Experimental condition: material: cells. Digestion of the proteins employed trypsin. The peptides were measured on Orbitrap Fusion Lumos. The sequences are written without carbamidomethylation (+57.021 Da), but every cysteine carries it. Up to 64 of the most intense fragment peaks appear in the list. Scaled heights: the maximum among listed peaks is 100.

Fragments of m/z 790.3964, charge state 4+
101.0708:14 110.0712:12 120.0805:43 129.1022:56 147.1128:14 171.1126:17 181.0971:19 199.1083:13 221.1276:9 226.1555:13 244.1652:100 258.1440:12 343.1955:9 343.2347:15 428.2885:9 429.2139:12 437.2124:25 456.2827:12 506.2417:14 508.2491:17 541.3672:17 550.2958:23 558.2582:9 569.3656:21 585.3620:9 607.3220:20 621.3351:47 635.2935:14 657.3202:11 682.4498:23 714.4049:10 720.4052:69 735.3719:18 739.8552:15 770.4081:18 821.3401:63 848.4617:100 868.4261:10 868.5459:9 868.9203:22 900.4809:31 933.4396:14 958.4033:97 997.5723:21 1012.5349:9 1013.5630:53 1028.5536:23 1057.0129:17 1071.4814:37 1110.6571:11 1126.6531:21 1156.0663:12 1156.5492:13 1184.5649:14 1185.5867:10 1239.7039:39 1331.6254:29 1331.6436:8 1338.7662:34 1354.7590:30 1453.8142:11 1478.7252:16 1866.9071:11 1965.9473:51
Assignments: 147.1128 [y1 +K]; 506.2417 [y4 +CAQ]; 635.2935 [y5 +E]; 821.3401 [y7 +GE]; 958.4033 [y8 +H]; 1071.4814 [y9 +L]; 1184.5649 [y10 +L]; 1331.6436 [y11 +F]; 1478.7252 [y12 +F]; 739.8552 [y12++]; 868.4261 [y15++ +GSL]; 1965.9473 [y17 +TE]; 1057.0129 [y18++ +F]; 1156.0663 [y20++ +PT]; 437.2124 [b4]; 550.2958 [b5 +L]; 621.3351 [b6 +A]; 720.4052 [b7 +V]; 848.4617 [b8 +Q]; 129.1022 [y1-H2O]; 258.1440 [y2-NH3]; 657.3202 [y11-H2O++]; 1028.5536 [b10-H2O]; 171.1126 [internal-AV]; 181.0971 [internal-PT-H2O]; 199.1083 [internal-PT]; 101.0708 [imm. Q]; 110.0712 [imm. H]; 120.0805 [imm. F]
Best candidate: IEGHLAVQPTFTEGSLFFLLHGEECAQK (high, 99%)
Modifications: only the fixed ones | Calculated monoisotopic mass: 3157.5543 Da | Precursor mass error: +0.7 ppm | Matched intensity: 55% | Cleavages seen: 17 of 27 | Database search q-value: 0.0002 | Precursor neutral mass: 3157.556 Da | Order not shown by the fragments: I1-H4, P9-T10, T12-E13, G14-L16, G22-E23, C25-Q27